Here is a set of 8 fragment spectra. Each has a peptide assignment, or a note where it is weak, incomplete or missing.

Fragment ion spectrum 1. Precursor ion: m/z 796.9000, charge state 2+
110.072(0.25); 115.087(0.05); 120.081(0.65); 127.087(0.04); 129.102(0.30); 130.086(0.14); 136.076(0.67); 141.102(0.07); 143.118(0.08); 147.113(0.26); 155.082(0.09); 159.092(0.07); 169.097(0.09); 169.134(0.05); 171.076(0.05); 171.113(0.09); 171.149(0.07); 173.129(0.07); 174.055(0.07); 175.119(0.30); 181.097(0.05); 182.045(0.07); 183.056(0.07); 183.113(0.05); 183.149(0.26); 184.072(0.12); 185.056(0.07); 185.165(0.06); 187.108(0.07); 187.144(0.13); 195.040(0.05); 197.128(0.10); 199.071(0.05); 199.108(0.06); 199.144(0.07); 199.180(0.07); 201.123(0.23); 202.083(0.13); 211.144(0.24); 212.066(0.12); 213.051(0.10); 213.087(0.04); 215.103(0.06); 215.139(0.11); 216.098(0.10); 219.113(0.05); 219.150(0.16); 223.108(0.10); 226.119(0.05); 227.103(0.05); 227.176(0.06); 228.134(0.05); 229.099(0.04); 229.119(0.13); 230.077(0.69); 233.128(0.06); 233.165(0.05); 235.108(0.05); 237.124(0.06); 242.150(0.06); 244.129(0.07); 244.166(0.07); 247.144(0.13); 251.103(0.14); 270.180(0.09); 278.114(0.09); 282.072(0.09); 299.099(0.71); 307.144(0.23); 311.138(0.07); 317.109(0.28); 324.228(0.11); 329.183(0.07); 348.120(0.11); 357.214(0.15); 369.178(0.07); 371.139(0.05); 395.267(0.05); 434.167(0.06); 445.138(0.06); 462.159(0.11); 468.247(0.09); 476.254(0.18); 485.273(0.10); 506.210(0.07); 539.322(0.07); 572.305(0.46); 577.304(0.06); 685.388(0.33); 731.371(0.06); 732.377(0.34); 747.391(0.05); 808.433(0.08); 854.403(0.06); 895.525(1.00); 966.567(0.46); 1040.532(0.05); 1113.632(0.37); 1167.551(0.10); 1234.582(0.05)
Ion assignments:
147.113 → y1
244.129 → y2
357.214 → y3
485.273 → y4
572.305 → y5
685.388 → y6
895.525 → y8
966.567 → y9
1113.632 → y10
230.077 → b2
317.109 → b3
129.102 → y1-H2O
130.086 → y1-NH3
226.119 → y2-H2O
227.103 → y2-NH3
468.247 → y4-NH3
731.371 → y13-NH3^2
212.066 → b2-H2O
213.051 → b2-NH3
299.099 → b3-H2O
462.159 → b4-H2O
202.083 → a2
141.102 → internal AP-CO
169.097 → internal AP
173.129 → internal LS-CO
183.113 → internal LS-H2O
183.149 → internal PI-CO
199.180 → internal IL-CO
201.123 → internal LS
211.144 → internal PI
216.098 → internal SQ
219.113 → internal FA
223.108 → internal SY-CO
227.176 → internal IL
242.150 → internal QL
251.103 → internal SY
311.138 → internal YF
324.228 → internal PIL
329.183 → internal LSQ
395.267 → internal APIL
539.322 → internal PILSQ
120.081 → imm(F)
136.076 → imm(Y)
Ranking: {"NDSYFAPILSQLD(-h2o)K": "90%"}

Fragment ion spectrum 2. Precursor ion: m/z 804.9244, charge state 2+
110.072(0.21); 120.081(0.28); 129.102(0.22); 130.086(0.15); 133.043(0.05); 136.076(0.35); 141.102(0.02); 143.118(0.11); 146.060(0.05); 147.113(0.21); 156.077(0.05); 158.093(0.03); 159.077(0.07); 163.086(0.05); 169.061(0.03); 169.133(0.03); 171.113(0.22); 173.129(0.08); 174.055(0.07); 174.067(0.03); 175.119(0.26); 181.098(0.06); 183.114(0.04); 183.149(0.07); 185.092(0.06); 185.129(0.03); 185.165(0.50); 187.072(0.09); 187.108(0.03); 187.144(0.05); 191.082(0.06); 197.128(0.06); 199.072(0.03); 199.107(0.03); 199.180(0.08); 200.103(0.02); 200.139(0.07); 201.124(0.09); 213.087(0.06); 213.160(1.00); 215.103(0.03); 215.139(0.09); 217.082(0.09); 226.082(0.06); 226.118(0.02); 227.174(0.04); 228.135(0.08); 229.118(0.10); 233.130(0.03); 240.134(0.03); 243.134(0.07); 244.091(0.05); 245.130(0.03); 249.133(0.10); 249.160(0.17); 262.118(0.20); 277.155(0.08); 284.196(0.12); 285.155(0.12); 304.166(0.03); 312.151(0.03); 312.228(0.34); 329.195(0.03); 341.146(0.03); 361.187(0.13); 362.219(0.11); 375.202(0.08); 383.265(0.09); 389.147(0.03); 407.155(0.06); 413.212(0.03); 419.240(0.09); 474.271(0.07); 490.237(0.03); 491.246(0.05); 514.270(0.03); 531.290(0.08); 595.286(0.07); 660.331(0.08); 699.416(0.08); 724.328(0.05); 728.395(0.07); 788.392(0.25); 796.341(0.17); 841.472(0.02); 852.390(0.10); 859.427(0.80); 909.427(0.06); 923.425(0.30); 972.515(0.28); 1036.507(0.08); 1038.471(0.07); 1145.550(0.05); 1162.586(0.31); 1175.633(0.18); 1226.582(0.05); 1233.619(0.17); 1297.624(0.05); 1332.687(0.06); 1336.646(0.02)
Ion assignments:
175.119 → y1
595.286 → y5
724.328 → y6
852.390 → y7
923.425 → y8
1036.507 → y9
1226.582 → y10
1297.624 → y11
213.160 → b2
312.228 → b3
383.265 → b4
158.093 → y1-NH3
329.195 → y3-CH4SO
531.290 → y5-CH4SO
660.331 → y6-CH4SO
788.392 → y7-CH4SO
859.427 → y8-CH4SO
972.515 → y9-CH4SO
1162.586 → y10-CH4SO
1233.619 → y11-CH4SO
1332.687 → y12-CH4SO
185.165 → a2
284.196 → internal LVA
361.187 → internal VAW(kyn)
375.202 → internal AW(kyn)I
474.271 → internal LVAW(kyn)
Ranking: {"VLVAW(kyn)IAQETTAM(ox)R": "90%"}

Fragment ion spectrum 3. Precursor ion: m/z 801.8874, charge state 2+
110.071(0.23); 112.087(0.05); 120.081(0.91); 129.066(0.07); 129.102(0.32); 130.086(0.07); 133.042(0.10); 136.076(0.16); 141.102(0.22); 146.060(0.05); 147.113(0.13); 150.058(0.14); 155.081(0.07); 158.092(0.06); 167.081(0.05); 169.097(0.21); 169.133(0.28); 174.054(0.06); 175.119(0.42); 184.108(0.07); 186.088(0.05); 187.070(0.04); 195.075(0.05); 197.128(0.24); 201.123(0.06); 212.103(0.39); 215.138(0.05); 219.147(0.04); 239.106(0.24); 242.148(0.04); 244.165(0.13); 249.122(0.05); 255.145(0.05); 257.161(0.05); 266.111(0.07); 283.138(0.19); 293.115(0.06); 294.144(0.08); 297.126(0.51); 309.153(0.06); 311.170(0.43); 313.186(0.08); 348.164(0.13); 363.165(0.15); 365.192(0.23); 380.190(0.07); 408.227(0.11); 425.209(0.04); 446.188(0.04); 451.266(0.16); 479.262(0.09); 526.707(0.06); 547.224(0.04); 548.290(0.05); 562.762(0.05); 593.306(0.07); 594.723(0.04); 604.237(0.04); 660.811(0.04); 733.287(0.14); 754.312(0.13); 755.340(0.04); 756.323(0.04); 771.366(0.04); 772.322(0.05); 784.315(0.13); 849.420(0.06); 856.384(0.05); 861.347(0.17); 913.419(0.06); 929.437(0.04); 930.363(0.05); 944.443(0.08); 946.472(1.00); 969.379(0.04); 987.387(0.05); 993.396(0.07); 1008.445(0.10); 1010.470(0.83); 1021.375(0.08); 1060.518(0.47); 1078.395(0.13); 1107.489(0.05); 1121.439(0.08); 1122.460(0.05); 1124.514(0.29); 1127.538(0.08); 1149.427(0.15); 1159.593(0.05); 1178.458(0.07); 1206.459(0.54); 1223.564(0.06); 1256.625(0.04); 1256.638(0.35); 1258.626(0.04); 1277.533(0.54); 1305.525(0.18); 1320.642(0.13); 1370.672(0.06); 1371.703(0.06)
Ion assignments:
175.119 → y1
755.340 → y6
856.384 → y7
913.419 → y8
1010.470 → y9
1124.514 → y10
562.762 → y10^2
1223.564 → y11
1320.642 → y12
660.811 → y12^2
169.097 → b2
283.138 → b3
380.190 → b4
479.262 → b5
593.306 → b6
158.092 → y1-NH3
257.161 → y2-NH3
849.420 → y8-CH4SO
946.472 → y9-CH4SO
1060.518 → y10-CH4SO
1107.489 → y10-NH3
1256.638 → y12-CH4SO
1370.672 → y13-CH4SO
266.111 → b3-NH3
363.165 → b4-NH3
141.102 → a2
255.145 → a3
451.266 → a5
309.153 → internal PNP
311.170 → internal NPV
408.227 → internal PNPV
112.087 → imm(R-NH3)
Ranking: {"APNPVNPGTW(kyn)SGM(ox)VR": "85%", "other": "15%"}

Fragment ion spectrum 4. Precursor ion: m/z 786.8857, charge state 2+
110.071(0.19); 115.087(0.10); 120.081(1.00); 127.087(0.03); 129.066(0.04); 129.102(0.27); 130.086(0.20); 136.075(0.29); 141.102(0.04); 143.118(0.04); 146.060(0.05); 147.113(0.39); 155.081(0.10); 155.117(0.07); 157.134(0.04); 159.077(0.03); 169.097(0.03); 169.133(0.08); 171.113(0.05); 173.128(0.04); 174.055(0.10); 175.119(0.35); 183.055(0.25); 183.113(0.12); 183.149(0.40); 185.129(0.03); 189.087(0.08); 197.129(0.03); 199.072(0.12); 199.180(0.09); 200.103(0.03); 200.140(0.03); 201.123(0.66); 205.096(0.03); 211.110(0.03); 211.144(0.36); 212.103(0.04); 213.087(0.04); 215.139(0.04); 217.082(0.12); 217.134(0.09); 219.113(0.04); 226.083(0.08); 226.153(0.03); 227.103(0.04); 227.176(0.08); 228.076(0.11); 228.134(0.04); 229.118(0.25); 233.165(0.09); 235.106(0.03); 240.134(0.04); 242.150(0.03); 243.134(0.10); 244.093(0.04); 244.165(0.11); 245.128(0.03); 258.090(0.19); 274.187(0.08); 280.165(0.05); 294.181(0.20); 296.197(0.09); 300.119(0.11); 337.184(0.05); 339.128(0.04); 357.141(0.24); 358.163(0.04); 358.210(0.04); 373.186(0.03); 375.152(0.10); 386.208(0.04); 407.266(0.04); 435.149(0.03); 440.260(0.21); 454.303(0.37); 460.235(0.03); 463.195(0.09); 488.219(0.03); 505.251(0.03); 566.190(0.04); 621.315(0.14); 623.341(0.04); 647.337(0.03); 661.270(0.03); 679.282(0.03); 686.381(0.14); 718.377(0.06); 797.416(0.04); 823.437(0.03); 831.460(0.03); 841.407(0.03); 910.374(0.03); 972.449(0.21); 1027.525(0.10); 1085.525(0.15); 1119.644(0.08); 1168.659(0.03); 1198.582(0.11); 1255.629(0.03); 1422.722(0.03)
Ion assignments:
147.113 → y1
294.181 → y2
407.266 → y3
623.341 → y5
841.407 → y6
972.449 → y7
1085.525 → y8
1255.629 → y10
217.082 → b2
375.152 → b4
129.102 → y1-H2O
130.086 → y1-NH3
199.072 → b2-H2O
300.119 → b3-H2O
357.141 → b4-H2O
189.087 → a2
435.149 → internal W(diox)SE
566.190 → internal MW(diox)SE
120.081 → imm(F)
Ranking: {"DTTGILMW(diox)SEIFK": "85%", "other": "15%"}

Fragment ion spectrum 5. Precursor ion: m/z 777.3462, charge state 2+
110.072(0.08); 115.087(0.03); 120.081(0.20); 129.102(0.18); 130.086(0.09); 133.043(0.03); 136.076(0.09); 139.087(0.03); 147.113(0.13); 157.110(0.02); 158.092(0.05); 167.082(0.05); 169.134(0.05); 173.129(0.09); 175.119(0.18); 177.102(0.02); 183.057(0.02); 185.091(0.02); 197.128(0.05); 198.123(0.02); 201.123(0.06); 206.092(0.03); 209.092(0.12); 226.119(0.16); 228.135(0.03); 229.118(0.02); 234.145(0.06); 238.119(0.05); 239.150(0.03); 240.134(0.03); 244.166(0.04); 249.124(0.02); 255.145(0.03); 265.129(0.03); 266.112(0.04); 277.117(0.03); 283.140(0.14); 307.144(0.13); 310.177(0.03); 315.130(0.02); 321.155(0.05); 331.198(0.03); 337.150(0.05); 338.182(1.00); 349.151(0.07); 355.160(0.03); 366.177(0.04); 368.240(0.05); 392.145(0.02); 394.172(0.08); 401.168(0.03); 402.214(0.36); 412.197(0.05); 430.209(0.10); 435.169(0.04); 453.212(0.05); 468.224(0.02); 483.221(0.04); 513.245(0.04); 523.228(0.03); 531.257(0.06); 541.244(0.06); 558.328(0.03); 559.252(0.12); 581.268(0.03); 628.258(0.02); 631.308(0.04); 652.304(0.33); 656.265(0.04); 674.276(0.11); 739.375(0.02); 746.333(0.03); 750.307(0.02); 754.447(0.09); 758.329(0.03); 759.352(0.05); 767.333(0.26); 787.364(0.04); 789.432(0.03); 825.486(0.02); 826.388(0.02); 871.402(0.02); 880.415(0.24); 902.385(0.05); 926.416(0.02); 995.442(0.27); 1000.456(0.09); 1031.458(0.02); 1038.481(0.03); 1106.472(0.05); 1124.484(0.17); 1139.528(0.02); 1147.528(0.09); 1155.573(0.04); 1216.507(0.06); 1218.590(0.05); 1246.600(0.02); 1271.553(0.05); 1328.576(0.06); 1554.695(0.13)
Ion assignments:
175.119 → y1
338.182 → y2
453.212 → y3
581.268 → y4
652.304 → y5
767.333 → y6
880.415 → y7
995.442 → y8
1124.484 → y9
1271.553 → y10
1328.576 → y11
226.119 → b2
283.140 → b3
430.209 → b4
559.252 → b5
674.276 → b6
787.364 → b7
902.385 → b8
1216.507 → b11
157.110 → y1-H2O
158.092 → y1-NH3
321.155 → y2-NH3
750.307 → y6-NH3
1106.472 → y9-H2O
209.092 → b2-NH3
265.129 → b3-H2O
266.112 → b3-NH3
412.197 → b4-H2O
541.244 → b5-H2O
656.265 → b6-H2O
198.123 → a2
255.145 → a3
402.214 → a4
531.257 → a5
201.123 → internal DL-CO
229.118 → internal DL
249.124 → internal FE-CO
277.117 → internal FE
315.130 → internal DAQ
392.145 → internal FED
120.081 → imm(F)
136.076 → imm(Y)
Ranking: {"KN(-nh3)GFEDLDAQDYR": "75%", "other": "25%"}

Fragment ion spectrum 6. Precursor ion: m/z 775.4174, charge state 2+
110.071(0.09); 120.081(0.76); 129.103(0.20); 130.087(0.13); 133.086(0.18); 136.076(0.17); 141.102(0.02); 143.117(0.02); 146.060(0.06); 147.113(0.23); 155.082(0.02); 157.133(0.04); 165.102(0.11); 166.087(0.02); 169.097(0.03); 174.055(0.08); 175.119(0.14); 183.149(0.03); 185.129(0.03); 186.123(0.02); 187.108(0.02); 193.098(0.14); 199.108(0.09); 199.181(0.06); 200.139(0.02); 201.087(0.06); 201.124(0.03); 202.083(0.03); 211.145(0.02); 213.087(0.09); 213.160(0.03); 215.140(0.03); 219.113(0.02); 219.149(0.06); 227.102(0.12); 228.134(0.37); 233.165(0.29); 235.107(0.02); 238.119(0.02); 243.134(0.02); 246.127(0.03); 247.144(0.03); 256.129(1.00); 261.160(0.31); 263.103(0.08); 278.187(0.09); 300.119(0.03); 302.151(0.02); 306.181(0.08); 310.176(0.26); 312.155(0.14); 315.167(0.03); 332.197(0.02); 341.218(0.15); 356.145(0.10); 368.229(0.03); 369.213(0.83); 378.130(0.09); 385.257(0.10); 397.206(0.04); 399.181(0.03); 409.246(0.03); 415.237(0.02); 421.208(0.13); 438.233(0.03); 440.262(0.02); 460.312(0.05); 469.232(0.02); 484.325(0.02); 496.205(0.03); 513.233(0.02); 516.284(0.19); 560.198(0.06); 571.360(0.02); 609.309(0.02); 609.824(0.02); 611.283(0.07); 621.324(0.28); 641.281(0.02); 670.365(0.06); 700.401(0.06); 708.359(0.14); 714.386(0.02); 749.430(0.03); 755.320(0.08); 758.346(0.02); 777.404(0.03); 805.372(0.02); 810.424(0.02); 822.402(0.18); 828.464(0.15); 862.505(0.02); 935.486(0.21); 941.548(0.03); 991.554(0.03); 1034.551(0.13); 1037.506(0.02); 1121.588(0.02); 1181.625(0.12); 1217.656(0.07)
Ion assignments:
147.113 → y1
310.176 → y2
409.246 → y3
621.324 → y5
708.359 → y6
822.402 → y7
935.486 → y8
1034.551 → y9
1181.625 → y10
256.129 → b2
369.213 → b3
516.284 → b4
129.103 → y1-H2O
130.087 → y1-NH3
805.372 → y7-NH3
238.119 → b2-H2O
228.134 → a2
341.218 → a3
202.083 → internal NS
213.087 → internal PD
213.160 → internal VI
219.149 → internal FV-CO
233.165 → internal LF-CO
247.144 → internal FV
261.160 → internal LF
300.119 → internal SPD
312.155 → internal PDV
315.167 → internal INS
120.081 → imm(F)
136.076 → imm(Y)
Ranking: {"(fo)-NILFVINSPDVYK": "90%"}

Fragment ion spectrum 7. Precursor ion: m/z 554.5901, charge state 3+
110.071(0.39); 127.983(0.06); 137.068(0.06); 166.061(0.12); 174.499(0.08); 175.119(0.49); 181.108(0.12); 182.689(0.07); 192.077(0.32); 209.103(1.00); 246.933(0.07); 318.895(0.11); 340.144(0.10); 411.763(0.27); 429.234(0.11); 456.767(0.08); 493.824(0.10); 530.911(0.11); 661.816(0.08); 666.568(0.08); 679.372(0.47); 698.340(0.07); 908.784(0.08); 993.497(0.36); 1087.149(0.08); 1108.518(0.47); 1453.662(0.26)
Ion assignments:
175.119 → y1
679.372 → y5
993.497 → y8
1108.518 → y9
661.816 → y11^2
1453.662 → y12
530.911 → y13^3
209.103 → b2
340.144 → b3
181.108 → a2
110.071 → imm(H)
Ranking: {"AHMVDDAQN(deam)NRPHR": "80%", "AHMVDDAQNN(deam)RPHR": "5%", "other": "15%"}

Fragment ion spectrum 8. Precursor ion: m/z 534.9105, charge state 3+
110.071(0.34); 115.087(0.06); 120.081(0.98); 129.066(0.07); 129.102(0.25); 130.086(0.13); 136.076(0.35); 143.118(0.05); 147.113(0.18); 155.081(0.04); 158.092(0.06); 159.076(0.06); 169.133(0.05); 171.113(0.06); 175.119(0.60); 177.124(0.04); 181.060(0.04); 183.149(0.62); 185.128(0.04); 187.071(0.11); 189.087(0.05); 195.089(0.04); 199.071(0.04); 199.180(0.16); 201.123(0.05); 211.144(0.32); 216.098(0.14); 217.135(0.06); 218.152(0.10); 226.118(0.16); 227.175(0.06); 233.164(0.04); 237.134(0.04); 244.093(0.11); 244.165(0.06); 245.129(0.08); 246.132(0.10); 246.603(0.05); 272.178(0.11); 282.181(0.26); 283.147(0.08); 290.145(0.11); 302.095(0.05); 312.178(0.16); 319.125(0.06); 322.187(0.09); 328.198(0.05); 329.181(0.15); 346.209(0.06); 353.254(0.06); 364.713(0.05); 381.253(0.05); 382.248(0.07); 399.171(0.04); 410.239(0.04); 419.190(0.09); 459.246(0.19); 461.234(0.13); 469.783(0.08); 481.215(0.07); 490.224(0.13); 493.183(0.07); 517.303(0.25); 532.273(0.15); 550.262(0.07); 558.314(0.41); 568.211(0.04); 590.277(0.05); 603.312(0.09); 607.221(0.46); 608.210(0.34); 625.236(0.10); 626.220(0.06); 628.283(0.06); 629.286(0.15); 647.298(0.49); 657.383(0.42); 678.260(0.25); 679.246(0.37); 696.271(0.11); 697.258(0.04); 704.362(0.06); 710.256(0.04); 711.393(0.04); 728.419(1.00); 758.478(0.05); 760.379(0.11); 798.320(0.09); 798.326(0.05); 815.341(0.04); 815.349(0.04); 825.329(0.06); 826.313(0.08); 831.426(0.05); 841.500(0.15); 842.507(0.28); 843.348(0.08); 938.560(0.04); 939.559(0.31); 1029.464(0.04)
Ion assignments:
147.113 → y1
218.152 → y2
346.209 → y3
461.234 → y4
590.277 → y5
647.298 → y6
760.379 → y7
625.236 → b5
696.271 → b6
843.348 → b7
129.102 → y1-H2O
130.086 → y1-NH3
201.123 → y2-NH3
328.198 → y3-H2O
329.181 → y3-NH3
629.286 → y6-H2O
493.183 → b4-NH3
246.603 → b4-H2O^2
607.221 → b5-H2O
608.210 → b5-NH3
678.260 → b6-H2O
679.246 → b6-NH3
825.329 → b7-H2O
826.313 → b7-NH3
815.349 → a7
302.095 → internal GED
110.071 → imm(H)
120.081 → imm(F)
Ranking: {"QFD(-h2o)HDAFLGEDQAK": "75%", "QFDHD(-h2o)AFLGEDQAK": "10%", "other": "15%"}

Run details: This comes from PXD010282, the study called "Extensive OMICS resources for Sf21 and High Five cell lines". The study's record names Spodoptera frugiperda and Trichoplusia ni. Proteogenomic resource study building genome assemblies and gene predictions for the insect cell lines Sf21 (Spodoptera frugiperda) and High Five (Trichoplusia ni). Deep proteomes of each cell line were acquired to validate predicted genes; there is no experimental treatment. The enzyme used for digestion was trypsin. Note that fragments of known charge are reported as if singly charged.